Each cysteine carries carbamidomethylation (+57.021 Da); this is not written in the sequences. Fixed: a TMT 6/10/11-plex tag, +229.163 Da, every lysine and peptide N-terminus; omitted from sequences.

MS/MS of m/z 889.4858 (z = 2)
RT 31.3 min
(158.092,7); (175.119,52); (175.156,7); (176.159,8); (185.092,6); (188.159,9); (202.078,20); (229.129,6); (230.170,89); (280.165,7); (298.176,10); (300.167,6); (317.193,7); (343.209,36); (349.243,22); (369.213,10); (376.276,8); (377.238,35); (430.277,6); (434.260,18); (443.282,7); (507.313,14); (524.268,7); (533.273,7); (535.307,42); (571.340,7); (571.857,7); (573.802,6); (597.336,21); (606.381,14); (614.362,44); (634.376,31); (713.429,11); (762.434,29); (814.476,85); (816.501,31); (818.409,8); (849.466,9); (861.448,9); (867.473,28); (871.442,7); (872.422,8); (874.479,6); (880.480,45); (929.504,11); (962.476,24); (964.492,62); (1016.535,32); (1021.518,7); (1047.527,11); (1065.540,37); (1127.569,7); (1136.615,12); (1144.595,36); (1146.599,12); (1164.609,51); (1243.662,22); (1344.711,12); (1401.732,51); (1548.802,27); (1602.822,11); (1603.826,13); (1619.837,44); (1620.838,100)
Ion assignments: 175.12 [y1 +R], 317.19 [y3 +AA], 430.28 [y4 +L], 614.36 [y6 +PS], 713.43 [y7 +V], 814.48 [y8 +T], 929.50 [y9 +D], 1016.54 [y10 +S], 1144.60 [y11 +Q], 1243.66 [y12 +V], 1344.71 [y13 +T], 1401.73 [y14 +G], 377.24 [b1 +F], 434.26 [b2 +G], 535.31 [b3 +T], 634.38 [b4 +V], 762.43 [b5 +Q], 849.47 [b6 +S], 964.49 [b7 +D], 1065.54 [b8 +T], 1164.61 [b9 +V], 158.09 [y1-NH3], 229.13 [y2-NH3], 300.17 [y3-NH3], 597.34 [y6-NH3], 1127.57 [y11-NH3], 1047.53 [b8-H2O], 1146.60 [b9-H2O], 349.24 [a1], 507.31 [a3], 606.38 [a4], 1136.62 [a9], 880.48 [prec-H2O++], 185.09 [int(PS)], 280.17 [int(TVP-H2O)], 298.18 [int(TVP)], 369.21 [int(PSLA)], 230.17 [tag ion]
Suggested sequence: FGTVQSDTVPSLAAR 0.99
Mods: only the fixed ones; Molecular formula: C75[13C]4H129N20[15N]O25; Calculated monoisotopic mass: 1776.9573 Da; Precursor mass error: -0.1 ppm; Matched intensity: 69%; Measured neutral mass: 1776.957 Da; Order taken from the database: P10-S11

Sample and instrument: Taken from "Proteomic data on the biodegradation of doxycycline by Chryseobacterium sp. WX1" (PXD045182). The sample material stems from Chryseobacterium sp. P567. Conditions of this sample: strain: WX1; material: cells; time: 24 h; medium: doxycycline degradation medium. The enzyme used for digestion was trypsin. The fragmentation method was HCD, and the measurements were made on Orbitrap Exploris 480.